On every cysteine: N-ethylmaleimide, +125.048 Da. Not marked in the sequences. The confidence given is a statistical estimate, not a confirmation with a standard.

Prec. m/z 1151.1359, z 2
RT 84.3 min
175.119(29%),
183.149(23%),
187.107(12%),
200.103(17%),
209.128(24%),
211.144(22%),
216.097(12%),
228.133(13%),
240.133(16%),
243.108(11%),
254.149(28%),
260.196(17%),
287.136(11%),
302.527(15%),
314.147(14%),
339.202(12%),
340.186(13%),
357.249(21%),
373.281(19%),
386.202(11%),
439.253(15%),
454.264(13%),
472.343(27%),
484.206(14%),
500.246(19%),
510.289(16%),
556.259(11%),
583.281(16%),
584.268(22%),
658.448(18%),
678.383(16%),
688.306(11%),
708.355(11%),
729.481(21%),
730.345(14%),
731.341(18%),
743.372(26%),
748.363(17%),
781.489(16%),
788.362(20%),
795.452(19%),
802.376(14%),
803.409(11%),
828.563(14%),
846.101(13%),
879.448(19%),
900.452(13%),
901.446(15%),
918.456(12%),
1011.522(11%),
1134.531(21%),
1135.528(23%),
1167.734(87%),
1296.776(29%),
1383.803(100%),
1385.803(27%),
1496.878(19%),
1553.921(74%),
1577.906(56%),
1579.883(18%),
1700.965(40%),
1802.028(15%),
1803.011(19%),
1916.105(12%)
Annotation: 183.149 = int(PL-CO); 187.107 = b(2); 200.103 = int(AQ); 211.144 = int(PL); 216.097 = int(NT); 240.133 = b(3)-H2O; 243.108 = int(QN); 260.196 = y(2); 287.136 = int(SAQ); 314.147 = int(AQN); 340.186 = int(EPL); 373.281 = y(3); 386.202 = b(4); 439.253 = int(PLEV); 472.343 = y(4); 500.246 = b(5); 510.289 = int(PLEVA); 583.281 = b(6)-H2O; 584.268 = b(6)-NH3; 658.448 = y(6); 729.481 = y(7); 730.345 = b(7)-H2O; 731.341 = b(7)-NH3; 748.363 = b(7); 788.362 = b(8)-NH3; 828.563 = y(8); 900.452 = b(9)-H2O; 901.446 = b(9)-NH3; 918.456 = b(9); 1134.531 = b(11); 1135.528 = b(11)+i; 1167.734 = y(11); 1296.776 = y(12); 1383.803 = y(13); 1496.878 = y(14); 1553.921 = y(15); 1700.965 = y(16); 1802.028 = y(17); 1916.105 = y(18)
What it could be:
  VSAQNTFGISEPLEVASVVIIK (0.99)
Modifications: none
Calculated monoisotopic mass: 2300.2628 Da
Share of listed intensity explained: 66%
From protein: Titin (Ttn, A0A8I5ZUN3)
Position in protein: 31123-31144
Observed mass: 2300.257 Da
Residues the ladder does not order: V1-S2, A3-Q4, P12-E14, S17-V18, I21-K22

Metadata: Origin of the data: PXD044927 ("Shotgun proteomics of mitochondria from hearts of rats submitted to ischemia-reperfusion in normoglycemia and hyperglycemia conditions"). Taxonomy: Rattus norvegicus. Experimental condition: material: cardiac mitochondria; treatment: ex vivo ischemia-reperfusion; medium: hyperglycemic Krebs-Henseleit buffer. The proteins underwent trypsin digestion. What were the spectra measured on? Q Exactive HF.